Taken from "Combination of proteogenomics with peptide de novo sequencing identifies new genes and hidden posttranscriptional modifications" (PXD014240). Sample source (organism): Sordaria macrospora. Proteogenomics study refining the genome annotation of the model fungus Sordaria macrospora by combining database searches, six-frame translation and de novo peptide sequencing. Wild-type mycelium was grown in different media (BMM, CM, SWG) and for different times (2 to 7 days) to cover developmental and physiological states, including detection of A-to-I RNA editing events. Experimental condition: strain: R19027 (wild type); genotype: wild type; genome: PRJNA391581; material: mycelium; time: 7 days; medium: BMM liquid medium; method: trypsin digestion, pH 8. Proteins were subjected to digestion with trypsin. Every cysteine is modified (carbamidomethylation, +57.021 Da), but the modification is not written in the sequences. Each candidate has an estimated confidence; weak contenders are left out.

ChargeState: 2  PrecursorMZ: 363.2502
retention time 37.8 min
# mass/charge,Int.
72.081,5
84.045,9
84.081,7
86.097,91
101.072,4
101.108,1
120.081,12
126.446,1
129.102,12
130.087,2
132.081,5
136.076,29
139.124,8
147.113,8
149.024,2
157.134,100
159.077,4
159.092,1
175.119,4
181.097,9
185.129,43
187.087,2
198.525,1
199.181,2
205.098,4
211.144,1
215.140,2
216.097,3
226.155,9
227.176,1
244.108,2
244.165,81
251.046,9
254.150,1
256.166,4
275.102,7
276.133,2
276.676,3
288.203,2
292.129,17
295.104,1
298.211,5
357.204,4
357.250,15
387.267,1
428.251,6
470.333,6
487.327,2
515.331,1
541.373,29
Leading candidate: ALAILPK (0.99)
Modifications: none
Bond coverage: 5 of 6
Measured neutral mass: 724.486 Da
Residues whose order the peaks leave open: A1-L2
Annotation: 84.081 imm. K-NH3; 86.097 imm. L/I; 101.108 imm. K; 129.102 y1-H2O; 130.087 y1-NH3; 147.113 y1; 157.134 a2; 185.129 b2; 199.181 internal IL-CO; 211.144 internal LP; 226.155 y2-H2O; 227.176 internal IL; 244.165 y2; 256.166 b3; 298.211 internal LAI; 357.250 y3; 470.333 y4; 541.373 y5